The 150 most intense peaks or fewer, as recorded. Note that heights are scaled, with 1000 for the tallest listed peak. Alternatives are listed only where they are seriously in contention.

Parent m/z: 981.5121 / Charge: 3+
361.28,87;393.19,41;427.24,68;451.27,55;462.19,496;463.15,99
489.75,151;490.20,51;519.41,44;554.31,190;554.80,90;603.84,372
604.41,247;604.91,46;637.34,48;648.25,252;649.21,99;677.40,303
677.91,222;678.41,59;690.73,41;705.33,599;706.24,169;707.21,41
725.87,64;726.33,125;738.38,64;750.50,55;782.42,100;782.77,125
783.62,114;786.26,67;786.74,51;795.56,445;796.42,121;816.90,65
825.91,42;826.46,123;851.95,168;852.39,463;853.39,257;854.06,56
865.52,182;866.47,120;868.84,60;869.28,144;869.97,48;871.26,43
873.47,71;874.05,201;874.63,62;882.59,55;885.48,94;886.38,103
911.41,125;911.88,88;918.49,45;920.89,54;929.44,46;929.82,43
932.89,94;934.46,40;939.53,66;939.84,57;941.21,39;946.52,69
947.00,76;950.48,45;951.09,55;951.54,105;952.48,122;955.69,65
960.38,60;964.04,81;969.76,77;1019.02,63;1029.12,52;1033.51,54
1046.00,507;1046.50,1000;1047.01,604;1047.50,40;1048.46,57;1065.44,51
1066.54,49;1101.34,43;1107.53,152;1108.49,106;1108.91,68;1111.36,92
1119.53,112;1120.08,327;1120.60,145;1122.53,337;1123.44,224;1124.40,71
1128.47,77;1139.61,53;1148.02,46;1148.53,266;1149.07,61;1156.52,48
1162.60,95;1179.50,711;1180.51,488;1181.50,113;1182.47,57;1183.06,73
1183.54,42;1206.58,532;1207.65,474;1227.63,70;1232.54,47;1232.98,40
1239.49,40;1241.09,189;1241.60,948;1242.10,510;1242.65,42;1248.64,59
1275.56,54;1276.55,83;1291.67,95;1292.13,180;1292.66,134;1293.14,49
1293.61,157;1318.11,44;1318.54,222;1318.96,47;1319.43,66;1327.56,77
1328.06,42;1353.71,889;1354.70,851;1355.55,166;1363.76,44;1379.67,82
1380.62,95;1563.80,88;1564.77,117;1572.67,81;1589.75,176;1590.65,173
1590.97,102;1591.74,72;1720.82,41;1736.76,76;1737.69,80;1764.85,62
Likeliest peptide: [TMTpro]-TLGSSDLEVFPLSLGGNVFGWTADR, 0.99
Modifications: a TMTpro tag on the N-terminus; Formula: C127[13C]7H205N31[15N]2O41; Calculated mass: 2941.5146 Da; Mass error: -0.1 ppm; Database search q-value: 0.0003; Protein match: L-fuco-beta-pyranose dehydrogenase (KY5_3860c, A0A291QBD4); Protein's organism: Streptomyces formicae; Precursor neutral mass: 2941.514 Da; Residues the ladder does not order: T1-L2, G3-S5, L7-E8, P11-L12, A23-R25
Annotation: y3 (361.28) | y4 (462.19) | y4 isotope (463.15) | b2 (519.41) | b9^2+ (603.84) | y5 (648.25) | y5 isotope (649.21) | b10^2+ (677.40) | y6 (705.33) | y6 isotope (706.24) | b5 (750.50) | b12^2+ (782.42) | y15^2+ (795.56) | b13^2+ (825.91) | y7 (852.39) | y7 isotope (853.39) | b6 (865.52) | b6 isotope (866.47) | y16^2+ (869.28) | b14^2+ (882.59) | y17^2+ (918.49) | y8-NH3 (934.46) | b16^2+ (939.53) | y8 (951.54) | b18^2+ (1046.50) | y9-NH3 (1048.46) | y9 (1065.44) | b8 (1107.53) | b8 isotope (1108.49) | b19^2+ (1120.08) | y10 (1122.53) | y10 isotope (1123.44) | y11-NH3 (1162.60) | y11 (1179.50) | y11 isotope (1180.51) | b9 (1206.58) | b9 isotope (1207.65) | b21^2+ (1241.60) | b22^2+ (1292.13) | y12 (1292.66) | b10 (1353.71) | b10 isotope (1354.70) | y13 (1379.67) | b12 (1563.80) | y15 (1589.75) | y15 isotope (1590.65) | y16 (1736.76) | y16 isotope (1737.69)

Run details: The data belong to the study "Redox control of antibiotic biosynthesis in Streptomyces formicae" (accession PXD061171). Derived from Streptomyces formicae. Recorded for this sample: material: whole-cell biomass; medium: SFM agar; time: 5 days growth. For digestion, trypsin was used. Fragmentation by CID; spectra measured on Orbitrap Eclipse. Fragment masses are of low resolution, good to about 0.5 m/z.